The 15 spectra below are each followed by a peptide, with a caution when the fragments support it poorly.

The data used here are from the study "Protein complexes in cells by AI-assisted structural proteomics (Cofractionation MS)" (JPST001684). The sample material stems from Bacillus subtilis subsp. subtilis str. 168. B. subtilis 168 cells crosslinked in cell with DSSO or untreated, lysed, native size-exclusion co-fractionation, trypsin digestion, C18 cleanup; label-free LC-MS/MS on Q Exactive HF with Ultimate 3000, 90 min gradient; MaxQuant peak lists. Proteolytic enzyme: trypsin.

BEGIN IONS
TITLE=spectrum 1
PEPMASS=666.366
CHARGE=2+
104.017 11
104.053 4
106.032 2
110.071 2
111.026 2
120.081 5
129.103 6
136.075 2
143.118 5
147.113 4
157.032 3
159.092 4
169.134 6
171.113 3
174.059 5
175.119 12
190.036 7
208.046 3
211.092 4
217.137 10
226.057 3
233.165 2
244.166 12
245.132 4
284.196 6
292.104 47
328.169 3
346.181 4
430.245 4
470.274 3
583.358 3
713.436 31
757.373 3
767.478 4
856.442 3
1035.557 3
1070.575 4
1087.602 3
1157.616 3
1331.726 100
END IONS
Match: IMTLVEQWRR - high
Matched peaks: 104.053 = Imm-M, 159.092 = Imm-W, 175.119 = y1, 217.137 = a2, 245.132 = b2, 328.169 = b3-H2O, 346.181 = b3, 757.373 = y5-NH3, 856.442 = y6-NH3, 1070.575 = y8-NH3, 1087.602 = y8, 1157.616 = b9, 1331.726 = p

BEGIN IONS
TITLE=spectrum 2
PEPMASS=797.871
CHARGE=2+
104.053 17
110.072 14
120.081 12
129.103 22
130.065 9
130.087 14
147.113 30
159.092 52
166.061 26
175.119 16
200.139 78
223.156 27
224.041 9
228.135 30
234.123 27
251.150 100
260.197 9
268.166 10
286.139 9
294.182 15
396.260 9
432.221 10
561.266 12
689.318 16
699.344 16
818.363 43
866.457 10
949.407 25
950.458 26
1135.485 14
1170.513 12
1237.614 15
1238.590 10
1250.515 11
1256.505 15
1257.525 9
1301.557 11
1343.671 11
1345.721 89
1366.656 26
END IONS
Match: RENLGEPMENMFK - high
Matched peaks: 104.053 = Imm-M, 120.081 = Imm-F, 129.103 = y1-H2O, 130.087 = y1-NH3, 147.113 = y1, 294.182 = y2, 699.344 = b6, 1170.513 = b10, 1301.557 = b11

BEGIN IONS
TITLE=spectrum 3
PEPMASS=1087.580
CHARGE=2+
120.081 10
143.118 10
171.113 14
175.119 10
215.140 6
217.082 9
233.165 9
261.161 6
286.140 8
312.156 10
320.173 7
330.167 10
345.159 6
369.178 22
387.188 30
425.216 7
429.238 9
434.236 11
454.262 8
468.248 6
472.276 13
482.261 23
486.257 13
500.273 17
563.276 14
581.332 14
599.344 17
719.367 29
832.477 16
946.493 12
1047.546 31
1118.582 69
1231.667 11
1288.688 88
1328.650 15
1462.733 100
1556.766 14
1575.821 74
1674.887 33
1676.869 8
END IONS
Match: GIDTIVLC[+71.0371]GIATNIGVESTAR - high
Matched peaks: 143.118 = a2, 171.113 = b2, 175.119 = y1, 215.140 = int TI, 217.082 = int DT, 286.140 = b3, 312.156 = int IDT-H2O, 330.167 = int IDT, 345.159 = int LC[+71.0371]G, 369.178 = b4-H2O, 387.188 = b4, 429.238 = int DTIV, 434.236 = y4, 472.276 = a5, 482.261 = b5-H2O, 500.273 = b5, 563.276 = y5, 581.332 = b6-H2O, 599.344 = b6, 719.367 = y7, 946.493 = y9, 1047.546 = y10, 1118.582 = y11, 1231.667 = y12, 1288.688 = y13, 1462.733 = y14, 1575.821 = y15, 1674.887 = y16

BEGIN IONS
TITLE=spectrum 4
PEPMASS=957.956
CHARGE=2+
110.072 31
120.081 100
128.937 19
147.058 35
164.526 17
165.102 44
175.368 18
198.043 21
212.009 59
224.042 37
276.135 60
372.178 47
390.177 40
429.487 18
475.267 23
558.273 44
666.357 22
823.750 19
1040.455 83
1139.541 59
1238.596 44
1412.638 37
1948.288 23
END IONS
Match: FQNLC[+71.0371]VVGDSDQSIYR - high
Matched peaks: 120.081 = Imm-F, 276.135 = b2, 390.177 = b3, 666.357 = y5, 1040.455 = y9, 1139.541 = y10, 1238.596 = y11, 1412.638 = y12

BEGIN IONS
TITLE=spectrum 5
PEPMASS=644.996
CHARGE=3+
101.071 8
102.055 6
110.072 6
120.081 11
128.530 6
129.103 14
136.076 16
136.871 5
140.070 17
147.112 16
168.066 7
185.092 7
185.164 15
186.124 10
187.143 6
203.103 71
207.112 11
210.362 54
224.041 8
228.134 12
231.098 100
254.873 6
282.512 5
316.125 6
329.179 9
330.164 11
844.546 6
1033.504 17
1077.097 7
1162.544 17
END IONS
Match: TEVLNTLEGLSKEEQDK - high
Matched peaks: 101.071 = Imm-Q, 102.055 = Imm-E, 129.103 = y1-H2O, 147.112 = y1, 203.103 = a2, 228.134 = int LN, 231.098 = b2, 329.179 = int LNT, 330.164 = b3, 1033.504 = y9, 1162.544 = y10

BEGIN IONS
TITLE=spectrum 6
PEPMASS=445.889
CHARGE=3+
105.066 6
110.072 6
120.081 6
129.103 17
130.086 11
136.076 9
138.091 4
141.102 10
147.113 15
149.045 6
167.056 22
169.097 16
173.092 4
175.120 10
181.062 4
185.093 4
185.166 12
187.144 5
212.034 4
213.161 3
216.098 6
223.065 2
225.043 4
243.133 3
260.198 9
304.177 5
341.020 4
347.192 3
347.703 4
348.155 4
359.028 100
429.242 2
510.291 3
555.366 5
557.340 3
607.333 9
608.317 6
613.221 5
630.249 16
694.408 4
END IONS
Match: NERDDVPSYLK - very high
Matched peaks: 129.103 = y1-H2O, 130.086 = y1-NH3, 136.076 = Imm-Y, 147.113 = y1, 216.098 = a2, 260.198 = y2, 304.177 = y5^2, 348.155 = int PSY, 510.291 = y4, 613.221 = b5-NH3, 630.249 = b5

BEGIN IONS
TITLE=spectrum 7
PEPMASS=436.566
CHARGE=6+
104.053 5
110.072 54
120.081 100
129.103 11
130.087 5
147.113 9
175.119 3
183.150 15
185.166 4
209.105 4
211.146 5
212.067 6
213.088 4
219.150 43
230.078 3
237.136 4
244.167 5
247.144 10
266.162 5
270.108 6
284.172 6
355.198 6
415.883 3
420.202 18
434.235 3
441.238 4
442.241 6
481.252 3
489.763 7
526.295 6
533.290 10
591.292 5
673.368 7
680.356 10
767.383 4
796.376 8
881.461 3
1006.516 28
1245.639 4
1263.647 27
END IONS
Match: FVPLGKNEMVHVPDGIAHFLEHK - high
Matched peaks: 104.053 = Imm-M, 110.072 = Imm-H, 120.081 = Imm-F, 129.103 = y1-H2O, 130.087 = y1-NH3, 147.113 = y1, 183.150 = int PL-CO, 209.105 = int AH, 211.146 = int PL, 213.088 = int PD, 219.150 = a2, 237.136 = int VH, 247.144 = b2, 266.162 = y2-H2O, 270.108 = int PDG, 284.172 = y2, 434.235 = b8-H2O^2, 441.238 = y7^2, 526.295 = y4, 591.292 = int PDGIAH, 673.368 = y5, 881.461 = y7, 1245.639 = y11-H2O, 1263.647 = y11

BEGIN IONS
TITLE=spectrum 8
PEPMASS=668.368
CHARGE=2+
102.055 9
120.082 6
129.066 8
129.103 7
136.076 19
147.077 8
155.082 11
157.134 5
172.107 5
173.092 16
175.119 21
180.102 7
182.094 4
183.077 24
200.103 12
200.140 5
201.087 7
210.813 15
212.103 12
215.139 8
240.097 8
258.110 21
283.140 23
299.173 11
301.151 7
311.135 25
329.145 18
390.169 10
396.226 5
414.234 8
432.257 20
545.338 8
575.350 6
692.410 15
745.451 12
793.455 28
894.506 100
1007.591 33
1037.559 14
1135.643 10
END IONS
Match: EAGAITTFIGTVR - very high
Matched peaks: 102.055 = a1, 120.082 = Imm-F, 129.066 = int AG, 173.092 = a2, 175.119 = y1, 183.077 = b2-H2O, 200.103 = int AGA, 201.087 = b2, 215.139 = int IT, 240.097 = b3-H2O, 258.110 = b3, 301.151 = a4, 311.135 = b4-H2O, 329.145 = b4, 432.257 = y4, 545.338 = y5, 692.410 = y6, 793.455 = y7, 894.506 = y8, 1007.591 = y9, 1135.643 = y11

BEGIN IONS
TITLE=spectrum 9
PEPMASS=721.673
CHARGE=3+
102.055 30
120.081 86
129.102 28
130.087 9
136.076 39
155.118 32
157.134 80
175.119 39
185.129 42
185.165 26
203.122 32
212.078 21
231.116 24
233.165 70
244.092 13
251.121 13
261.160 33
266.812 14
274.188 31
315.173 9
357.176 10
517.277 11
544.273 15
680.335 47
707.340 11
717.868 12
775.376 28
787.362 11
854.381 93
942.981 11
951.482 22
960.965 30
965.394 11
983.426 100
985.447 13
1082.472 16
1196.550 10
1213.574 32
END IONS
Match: FIAETYLENVEC[+71.0371]YNEVR - high
Matched peaks: 102.055 = Imm-E, 120.081 = Imm-F, 136.076 = Imm-Y, 157.134 = int IA-CO, 175.119 = y1, 185.129 = int IA, 233.165 = a2, 244.092 = int EN, 261.160 = b2, 274.188 = y2, 357.176 = int LEN, 517.277 = y4, 544.273 = b5-H2O, 680.335 = y5, 707.340 = b6-H2O, 854.381 = y6, 983.426 = y7, 1196.550 = y9

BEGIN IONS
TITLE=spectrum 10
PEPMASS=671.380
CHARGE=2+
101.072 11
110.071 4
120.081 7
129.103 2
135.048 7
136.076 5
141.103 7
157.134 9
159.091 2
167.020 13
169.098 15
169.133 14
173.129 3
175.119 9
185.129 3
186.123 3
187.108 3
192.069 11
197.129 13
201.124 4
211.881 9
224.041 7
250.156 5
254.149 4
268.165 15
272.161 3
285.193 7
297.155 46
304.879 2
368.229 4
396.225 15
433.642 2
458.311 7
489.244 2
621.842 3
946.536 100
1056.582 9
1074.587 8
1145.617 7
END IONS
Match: VPAQPEYVGIIR - very high
Matched peaks: 101.072 = Imm-Q, 136.076 = Imm-Y, 141.103 = int PA-CO, 169.098 = int PA, 169.133 = a2, 175.119 = y1, 197.129 = b2, 250.156 = b3-H2O, 268.165 = b3, 297.155 = int PAQ, 368.229 = a4, 396.225 = b4, 458.311 = y4, 621.842 = y11^2, 946.536 = y8, 1056.582 = y9-H2O, 1074.587 = y9, 1145.617 = y10

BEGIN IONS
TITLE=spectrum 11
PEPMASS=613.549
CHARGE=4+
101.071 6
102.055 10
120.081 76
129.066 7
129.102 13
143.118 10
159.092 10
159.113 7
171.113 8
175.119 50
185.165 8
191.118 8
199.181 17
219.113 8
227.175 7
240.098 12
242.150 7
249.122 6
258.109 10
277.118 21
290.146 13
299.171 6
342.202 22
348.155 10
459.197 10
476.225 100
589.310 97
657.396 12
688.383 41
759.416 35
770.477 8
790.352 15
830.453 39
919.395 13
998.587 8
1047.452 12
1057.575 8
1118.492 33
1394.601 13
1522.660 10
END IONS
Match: FDGHSFVEQAFEAGVAAVLWDR - very high
Matched peaks: 101.071 = Imm-Q, 102.055 = Imm-E, 120.081 = Imm-F, 129.066 = int AG, 143.118 = int VA-CO, 159.092 = Imm-W, 171.113 = int VA, 175.119 = y1, 191.118 = int AF-CO, 219.113 = int AF, 240.098 = int EQ-H2O, 242.150 = int VAA, 249.122 = int FE-CO, 258.109 = int EQ, 277.118 = int FE, 290.146 = y2, 299.171 = int AGVA, 348.155 = int AFE, 459.197 = y3-NH3, 476.225 = y3, 589.310 = y4, 688.383 = y5, 759.416 = y6, 790.352 = b7, 830.453 = y7, 919.395 = b8, 1047.452 = b9, 1057.575 = y10, 1118.492 = b10, 1394.601 = b12, 1522.660 = b14

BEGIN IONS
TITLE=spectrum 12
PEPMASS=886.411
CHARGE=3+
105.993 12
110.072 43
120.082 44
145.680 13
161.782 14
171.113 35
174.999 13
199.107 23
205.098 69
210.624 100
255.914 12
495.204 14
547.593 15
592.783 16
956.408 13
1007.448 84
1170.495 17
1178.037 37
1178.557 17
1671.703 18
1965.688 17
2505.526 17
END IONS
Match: FGVPTDGAEIYVTHYPC[+71.0371]IQC[+71.0371]C[+71.0371]K - low
Matched peaks: 110.072 = Imm-H, 120.082 = Imm-F, 171.113 = int PT-CO, 199.107 = int PT, 205.098 = b2, 495.204 = y3, 1007.448 = y7, 1170.495 = y8

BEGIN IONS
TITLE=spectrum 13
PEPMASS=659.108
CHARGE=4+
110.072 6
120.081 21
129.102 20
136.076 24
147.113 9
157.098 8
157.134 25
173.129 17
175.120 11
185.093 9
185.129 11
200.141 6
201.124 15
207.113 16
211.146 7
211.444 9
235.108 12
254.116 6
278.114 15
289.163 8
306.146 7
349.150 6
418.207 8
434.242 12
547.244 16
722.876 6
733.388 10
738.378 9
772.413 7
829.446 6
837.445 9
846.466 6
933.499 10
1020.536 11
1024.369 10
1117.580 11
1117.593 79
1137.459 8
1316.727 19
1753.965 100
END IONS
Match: ALSFAYNIPLVGVHHIAGHIYANR - high
Matched peaks: 110.072 = Imm-H, 120.081 = Imm-F, 136.076 = Imm-Y, 157.134 = a2, 175.120 = y1, 185.129 = b2, 289.163 = y2, 306.146 = int SFA, 349.150 = int AYN, 722.876 = y13^2, 772.413 = y14^2, 1753.965 = y16

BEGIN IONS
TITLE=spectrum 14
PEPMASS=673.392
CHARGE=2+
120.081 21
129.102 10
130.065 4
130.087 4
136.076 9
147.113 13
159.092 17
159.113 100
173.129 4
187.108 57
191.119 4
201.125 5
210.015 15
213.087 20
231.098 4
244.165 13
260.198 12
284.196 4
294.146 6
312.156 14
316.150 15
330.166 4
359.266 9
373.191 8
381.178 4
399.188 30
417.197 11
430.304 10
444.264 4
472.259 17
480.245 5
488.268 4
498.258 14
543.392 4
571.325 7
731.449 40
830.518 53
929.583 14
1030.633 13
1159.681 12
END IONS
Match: SVETVVGMLAVLK - very high
Matched peaks: 129.102 = y1-H2O, 130.087 = y1-NH3, 147.113 = y1, 159.113 = a2, 173.129 = int TV-CO, 187.108 = b2, 201.125 = int TV, 213.087 = int ET-H2O, 231.098 = int ET, 260.198 = y2, 284.196 = int LAV, 312.156 = int VET-H2O, 316.150 = b3, 330.166 = int VET, 359.266 = y3, 373.191 = int GMLA, 399.188 = b4-H2O, 417.197 = b4, 430.304 = y4, 498.258 = b5-H2O, 543.392 = y5, 731.449 = y7, 830.518 = y8, 929.583 = y9, 1030.633 = y10, 1159.681 = y11

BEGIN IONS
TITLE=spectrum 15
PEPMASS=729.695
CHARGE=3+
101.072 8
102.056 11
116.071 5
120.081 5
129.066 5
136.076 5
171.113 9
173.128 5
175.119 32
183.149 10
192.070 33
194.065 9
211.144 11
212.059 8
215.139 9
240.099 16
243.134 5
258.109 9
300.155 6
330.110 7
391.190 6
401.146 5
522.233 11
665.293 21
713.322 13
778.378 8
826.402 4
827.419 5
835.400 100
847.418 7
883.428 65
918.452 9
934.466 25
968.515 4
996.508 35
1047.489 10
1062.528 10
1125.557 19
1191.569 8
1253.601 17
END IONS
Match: none found